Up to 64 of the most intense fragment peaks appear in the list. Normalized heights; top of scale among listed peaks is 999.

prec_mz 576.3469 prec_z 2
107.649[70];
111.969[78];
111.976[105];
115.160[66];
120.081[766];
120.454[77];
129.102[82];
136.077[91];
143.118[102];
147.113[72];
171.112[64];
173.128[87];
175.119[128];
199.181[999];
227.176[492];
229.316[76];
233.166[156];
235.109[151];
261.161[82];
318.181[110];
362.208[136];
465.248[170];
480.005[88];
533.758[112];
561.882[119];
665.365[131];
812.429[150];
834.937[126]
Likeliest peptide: ILLFTVFNGK (secure)
Molecular formula: C57H90N12O13
Calculated monoisotopic mass: 1150.6750 Da
Precursor mass error: +3.7 ppm
Bond coverage: 6 of 9
Residues whose order the peaks leave open: T5-V6, N8-G9
Annotated peaks: 147.113 is y1 +K | 318.181 is y3 +NG | 465.248 is y4 +F | 665.365 is y6 +TV | 812.429 is y7 +F | 227.176 is b2 +IL | 129.102 is y1-H2O | 199.181 is a2 | 233.166 is int LF-CO | 261.161 is int LF | 362.208 is int LFT | 120.081 is immonium F

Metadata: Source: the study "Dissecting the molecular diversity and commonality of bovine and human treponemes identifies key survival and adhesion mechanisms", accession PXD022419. Sample conditions: organism: Treponema pedis; material: cell pellet. Cleavage enzyme: trypsin. Spectra were acquired on Q Exactive.